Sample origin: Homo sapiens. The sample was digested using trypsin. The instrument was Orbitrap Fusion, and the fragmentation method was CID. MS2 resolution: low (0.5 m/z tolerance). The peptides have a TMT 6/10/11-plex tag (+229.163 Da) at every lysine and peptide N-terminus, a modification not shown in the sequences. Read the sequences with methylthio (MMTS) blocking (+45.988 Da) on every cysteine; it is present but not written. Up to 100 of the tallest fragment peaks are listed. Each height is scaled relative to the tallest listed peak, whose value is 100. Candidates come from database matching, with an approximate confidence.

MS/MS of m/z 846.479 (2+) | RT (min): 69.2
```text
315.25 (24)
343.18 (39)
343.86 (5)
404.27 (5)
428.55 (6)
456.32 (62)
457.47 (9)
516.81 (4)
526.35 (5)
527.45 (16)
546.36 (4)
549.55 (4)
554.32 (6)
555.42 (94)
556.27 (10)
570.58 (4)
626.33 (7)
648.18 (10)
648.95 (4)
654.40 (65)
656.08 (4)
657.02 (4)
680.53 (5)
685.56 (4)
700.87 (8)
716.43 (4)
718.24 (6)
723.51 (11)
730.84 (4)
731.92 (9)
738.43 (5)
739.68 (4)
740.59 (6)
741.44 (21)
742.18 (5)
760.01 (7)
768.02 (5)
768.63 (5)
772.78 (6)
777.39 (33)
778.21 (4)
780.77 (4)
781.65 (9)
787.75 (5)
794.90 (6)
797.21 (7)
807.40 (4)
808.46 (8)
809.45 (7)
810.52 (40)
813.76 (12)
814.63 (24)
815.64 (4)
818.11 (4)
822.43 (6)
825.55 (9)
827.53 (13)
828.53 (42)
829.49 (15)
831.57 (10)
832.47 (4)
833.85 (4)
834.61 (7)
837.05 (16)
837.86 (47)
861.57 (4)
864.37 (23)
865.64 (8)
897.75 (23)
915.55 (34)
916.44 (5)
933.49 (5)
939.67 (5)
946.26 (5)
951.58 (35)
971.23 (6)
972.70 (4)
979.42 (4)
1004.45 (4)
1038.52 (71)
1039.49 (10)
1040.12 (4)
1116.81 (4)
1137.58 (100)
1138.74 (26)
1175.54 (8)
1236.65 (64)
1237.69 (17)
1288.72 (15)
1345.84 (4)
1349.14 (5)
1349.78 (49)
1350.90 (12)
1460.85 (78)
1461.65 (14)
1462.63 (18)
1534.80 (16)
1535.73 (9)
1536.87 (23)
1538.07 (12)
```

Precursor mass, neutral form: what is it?
With 1.00728 as the proton mass, (m/z − 1.00728) × 2 = 1690.943 Da.

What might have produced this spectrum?
LLVVSSSPYLGDGR
Confidence: confident, 99%

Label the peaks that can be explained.
1137.58 [y11], 555.42 [b3], 1460.85 [b12], 1038.52 [y10], 654.40 [b4], 1236.65 [y12], 456.32 [b2], 1349.78 [y13], 837.86 [precursor-H2O++], 828.53 [b6], 810.52 [b6-H2O], 343.18 [b1], 951.58 [y9], 915.55 [b7], 777.39 [y7], 1138.74 [y11 M+1], 315.25 [a1], 864.37 [y8], 741.44 [b5], 1237.69 [y12 M+1], 527.45 [a3], 829.49 [b6 M+1], 1288.72 [b10], 1350.90 [y13 M+1], 723.51 [b5-H2O], 1039.49 [y10 M+1], 556.27 [b3 M+1], 457.47 [b2 M+1], 1175.54 [b9], 933.49 [y9-H2O], 916.44 [b7 M+1], 404.27 [y4], 778.21 [y7 M+1], 1345.84 [b11]